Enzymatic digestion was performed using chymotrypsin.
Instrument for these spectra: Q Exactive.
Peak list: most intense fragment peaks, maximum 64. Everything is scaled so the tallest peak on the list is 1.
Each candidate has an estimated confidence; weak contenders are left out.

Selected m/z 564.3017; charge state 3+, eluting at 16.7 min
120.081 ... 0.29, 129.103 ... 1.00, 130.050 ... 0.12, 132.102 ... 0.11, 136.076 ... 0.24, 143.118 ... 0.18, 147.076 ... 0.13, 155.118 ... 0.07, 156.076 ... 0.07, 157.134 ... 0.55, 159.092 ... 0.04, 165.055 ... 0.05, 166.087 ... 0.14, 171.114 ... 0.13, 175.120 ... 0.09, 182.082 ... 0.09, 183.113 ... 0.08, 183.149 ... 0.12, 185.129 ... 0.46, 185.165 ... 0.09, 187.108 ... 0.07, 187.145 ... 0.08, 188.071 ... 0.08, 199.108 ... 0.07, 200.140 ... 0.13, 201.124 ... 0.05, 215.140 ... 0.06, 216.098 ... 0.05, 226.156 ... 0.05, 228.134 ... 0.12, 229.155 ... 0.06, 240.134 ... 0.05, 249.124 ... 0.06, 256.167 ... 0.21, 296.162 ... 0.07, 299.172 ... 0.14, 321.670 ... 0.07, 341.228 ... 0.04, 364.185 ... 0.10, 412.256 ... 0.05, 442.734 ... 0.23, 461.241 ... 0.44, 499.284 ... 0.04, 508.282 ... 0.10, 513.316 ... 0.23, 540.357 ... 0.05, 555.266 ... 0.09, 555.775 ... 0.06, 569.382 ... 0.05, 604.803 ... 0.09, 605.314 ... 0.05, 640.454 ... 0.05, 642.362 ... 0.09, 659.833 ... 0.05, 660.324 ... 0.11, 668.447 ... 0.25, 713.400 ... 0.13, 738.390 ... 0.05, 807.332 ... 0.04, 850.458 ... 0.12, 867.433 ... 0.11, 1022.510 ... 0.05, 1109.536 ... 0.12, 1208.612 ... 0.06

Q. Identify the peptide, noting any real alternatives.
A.
* ALAVQVSGDHAEPIQR [very high]

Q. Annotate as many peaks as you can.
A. 175.12 -> y1+, 513.32 -> y4+, 642.36 -> y5+, 713.40 -> y6+, 850.46 -> y7+, 1022.51 -> y9+, 1109.54 -> y10+, 555.27 -> y10++, 1208.61 -> y11+, 604.80 -> y11++, 185.13 -> b2+, 256.17 -> b3+, 659.83 -> y12-H2O++, 660.32 -> y12-NH3++, 157.13 -> a2+, 299.17 -> internal-AVQ, 412.26 -> internal-LAVQ

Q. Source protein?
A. Lipoprotein LPP20-like domain-containing protein (NITMOv2_3175, A0A0K2GFE9), residues 228 to 243.

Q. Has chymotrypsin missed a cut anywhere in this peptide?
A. Number missed: 1, directly after L2.